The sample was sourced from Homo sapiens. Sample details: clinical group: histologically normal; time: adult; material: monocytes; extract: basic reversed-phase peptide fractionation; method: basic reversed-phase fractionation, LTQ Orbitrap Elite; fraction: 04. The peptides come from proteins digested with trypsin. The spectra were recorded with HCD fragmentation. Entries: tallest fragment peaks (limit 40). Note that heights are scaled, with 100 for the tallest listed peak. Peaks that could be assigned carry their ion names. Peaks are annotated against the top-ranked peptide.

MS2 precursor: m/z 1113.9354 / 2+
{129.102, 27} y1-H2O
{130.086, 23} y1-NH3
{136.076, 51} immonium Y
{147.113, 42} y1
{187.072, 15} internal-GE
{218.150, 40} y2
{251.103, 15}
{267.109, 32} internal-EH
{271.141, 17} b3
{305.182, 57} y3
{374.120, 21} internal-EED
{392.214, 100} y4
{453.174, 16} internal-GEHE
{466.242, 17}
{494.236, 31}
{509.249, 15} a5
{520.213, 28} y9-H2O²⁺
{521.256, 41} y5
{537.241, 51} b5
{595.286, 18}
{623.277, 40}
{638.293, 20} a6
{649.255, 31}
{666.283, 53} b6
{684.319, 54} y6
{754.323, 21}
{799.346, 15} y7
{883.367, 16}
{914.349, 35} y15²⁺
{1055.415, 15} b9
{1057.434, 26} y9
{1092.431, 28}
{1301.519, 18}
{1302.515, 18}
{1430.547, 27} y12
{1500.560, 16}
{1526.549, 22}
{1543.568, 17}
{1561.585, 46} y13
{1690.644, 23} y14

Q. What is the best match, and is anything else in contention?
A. [Carbamyl]-GLGEHEMEEDEEDYESSAK
P(correct): 99%
Alternative assignments: none in contention

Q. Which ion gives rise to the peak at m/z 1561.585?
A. What appears at m/z 1561.585 is y13, namely the last 13 residues (MEEDEEDYESSAK), charge 1+.

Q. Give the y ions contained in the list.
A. y1, y2, y3, y4, y5, y6, y7, y9, y12, y13, y14 and y15.